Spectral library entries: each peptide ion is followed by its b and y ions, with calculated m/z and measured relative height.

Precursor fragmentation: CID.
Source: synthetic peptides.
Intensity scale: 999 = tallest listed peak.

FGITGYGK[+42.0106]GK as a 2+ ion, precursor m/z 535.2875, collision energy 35
204.134 / 60 <y_2>
205.097 / 90 <b_2>
318.181 / 160 <b_3>
374.240 / 60 <y_3>
376.701 / 10 <y_7++>
419.229 / 240 <b_4>
431.261 / 260 <y_4>
433.724 / 170 <b_8++>
462.235 / 40 <b_9++>
476.250 / 80 <b_5>
594.325 / 210 <y_5>
639.314 / 110 <b_6>
651.346 / 759 <y_6>
696.335 / 20 <b_7>
752.394 / 999 <y_7>
865.478 / 100 <y_8>
866.441 / 110 <b_8>
922.499 / 100 <y_9>
923.462 / 60 <b_9>

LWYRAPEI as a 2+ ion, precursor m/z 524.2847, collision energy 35
261.145 / 21 <y_2>
300.171 / 440 <b_2>
310.171 / 64 <b_4++>
358.197 / 150 <y_3>
374.703 / 21 <y_6++>
394.216 / 32 <b_6++>
429.234 / 54 <y_4>
458.737 / 892 <b_7++>
463.234 / 43 <b_3>
467.743 / 204 <y_7++>
585.336 / 86 <y_5>
619.335 / 64 <b_4>
690.372 / 183 <b_5>
748.399 / 999 <y_6>
787.425 / 54 <b_6>
916.468 / 161 <b_7>
934.478 / 32 <y_7>

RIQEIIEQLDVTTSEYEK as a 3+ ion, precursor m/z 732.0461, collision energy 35
276.155 / 61 <y_2>
377.235 / 31 <b_6++>
398.251 / 31 <b_3>
439.219 / 138 <y_3>
441.756 / 92 <b_7++>
478.732 / 31 <y_8++>
505.785 / 261 <b_8++>
527.294 / 46 <b_4>
562.327 / 522 <b_9++>
568.261 / 292 <y_4>
592.788 / 61 <y_10++>
619.841 / 630 <b_10++>
640.378 / 154 <b_5>
655.293 / 538 <y_5>
656.817 / 261 <y_11++>
669.375 / 999 <b_11++>
719.899 / 507 <b_12++>
753.462 / 277 <b_6>
756.341 / 446 <y_6>
770.422 / 123 <b_13++>
777.880 / 31 <y_13++>
813.938 / 246 <b_14++>
857.389 / 707 <y_7>
878.460 / 169 <b_15++>
882.504 / 108 <b_7>
956.457 / 215 <y_8>
959.991 / 430 <b_16++>
1010.563 / 169 <b_8>
1024.513 / 492 <b_17++>
1071.484 / 415 <y_9>
1123.647 / 31 <b_9>
1184.568 / 46 <y_10>
1238.674 / 77 <b_10>
1337.742 / 31 <b_11>

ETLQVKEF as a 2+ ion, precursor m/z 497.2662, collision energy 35
166.086 / 140 <y_1>
231.098 / 60 <b_2>
295.129 / 50 <y_2>
325.679 / 140 <y_5++>
344.182 / 30 <b_3>
350.205 / 20 <b_6++>
382.221 / 90 <y_6++>
414.727 / 50 <b_7++>
423.224 / 999 <y_3>
432.745 / 60 <y_7++>
472.240 / 100 <b_4>
522.292 / 519 <y_4>
571.309 / 100 <b_5>
650.351 / 190 <y_5>
699.404 / 70 <b_6>
763.435 / 90 <y_6>
828.446 / 170 <b_7>
864.483 / 10 <y_7>

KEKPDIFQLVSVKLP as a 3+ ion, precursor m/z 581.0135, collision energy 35
229.155 / 30 <y_2>
357.250 / 20 <y_3>
386.240 / 10 <b_3>
429.740 / 20 <b_7++>
456.318 / 30 <y_4>
493.769 / 60 <b_8++>
515.818 / 10 <y_9++>
543.350 / 380 <y_5>
550.311 / 80 <b_9++>
572.360 / 30 <y_10++>
599.845 / 80 <b_10++>
642.419 / 90 <y_6>
643.361 / 90 <b_11++>
692.895 / 80 <b_12++>
711.404 / 20 <b_6>
742.448 / 10 <y_13++>
755.503 / 40 <y_7>
756.943 / 320 <b_13++>
806.969 / 100 <y_14++>
813.485 / 999 <b_14++>
858.472 / 20 <b_7>

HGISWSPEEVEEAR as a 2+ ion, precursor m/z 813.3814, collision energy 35
246.156 / 70 <y_2>
308.172 / 130 <b_3>
375.199 / 70 <y_3>
395.204 / 80 <b_4>
431.201 / 10 <y_7++>
447.709 / 10 <b_8++>
479.727 / 30 <y_8++>
504.241 / 100 <y_4>
523.243 / 20 <y_9++>
561.764 / 70 <b_10++>
581.283 / 220 <b_5>
603.310 / 150 <y_5>
616.283 / 20 <y_10++>
626.286 / 20 <b_11++>
659.799 / 30 <y_11++>
668.315 / 380 <b_6>
690.807 / 200 <b_12++>
716.341 / 30 <y_12++>
732.352 / 130 <y_6>
744.852 / 120 <y_13++>
765.368 / 40 <b_7>
861.395 / 60 <y_7>
894.410 / 60 <b_8>
958.448 / 999 <y_8>
1023.453 / 90 <b_9>
1045.480 / 979 <y_9>
1122.521 / 90 <b_10>
1231.559 / 370 <y_10>
1251.564 / 80 <b_11>
1318.591 / 889 <y_11>
1380.607 / 210 <b_12>
1431.675 / 340 <y_12>
1451.644 / 90 <b_13>
1488.697 / 240 <y_13>